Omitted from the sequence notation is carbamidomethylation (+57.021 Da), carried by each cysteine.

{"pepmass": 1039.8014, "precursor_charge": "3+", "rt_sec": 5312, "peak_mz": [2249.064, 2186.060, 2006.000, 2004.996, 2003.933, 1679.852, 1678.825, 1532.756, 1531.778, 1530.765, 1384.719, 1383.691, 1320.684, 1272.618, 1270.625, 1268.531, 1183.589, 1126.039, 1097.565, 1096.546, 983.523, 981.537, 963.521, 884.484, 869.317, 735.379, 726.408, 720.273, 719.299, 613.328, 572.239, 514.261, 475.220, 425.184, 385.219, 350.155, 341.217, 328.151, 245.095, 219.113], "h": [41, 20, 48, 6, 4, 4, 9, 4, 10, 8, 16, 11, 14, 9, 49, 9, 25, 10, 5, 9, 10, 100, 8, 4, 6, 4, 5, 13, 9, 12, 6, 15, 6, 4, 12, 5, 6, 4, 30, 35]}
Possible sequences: {"AFMTDDGMPM(+15.99)PTEFFLSSDPSAIVEHTK": "98%"}
Chemical formula: C137H205N31O46S3 | Monoisotopic mass: 3116.3817 Da | Error: +0.2 ppm | Matched intensity: 69% | Backbone bonds with an ion: 15 of 27 | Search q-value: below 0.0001 | Stretches of unproven order: A1-F2, T4-M8, P9-M10, P11-F14, S21-A22, H26-K28
Labelled peaks: 385.22 y3; 514.26 y4; 613.33 y5; 726.41 y6; 884.48 y8; 981.54 y9; 1096.55 y10; 1183.59 y11; 1270.63 y12; 1383.69 y13; 1530.77 y14; 2005.00 y18; 2249.06 y20; 219.11 b2; 350.16 b3; 869.32 b8; 963.52 y9-H2O; 720.27 b7-H2O; 245.10 int PM(+15.99); 328.15 int PTE; 475.22 int PTEF; 572.24 int PM(+15.99)PTE; 1531.78 y14 isotope

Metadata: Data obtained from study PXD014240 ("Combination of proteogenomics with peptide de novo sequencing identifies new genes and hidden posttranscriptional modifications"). Sample from Sordaria macrospora. Sample details: strain: R19027 (wild type); genotype: wild type; genome: PRJNA391581; material: mycelium; time: 7 days; medium: BMM liquid medium; method: trypsin digestion, pH 8. The peptides result from digestion with trypsin.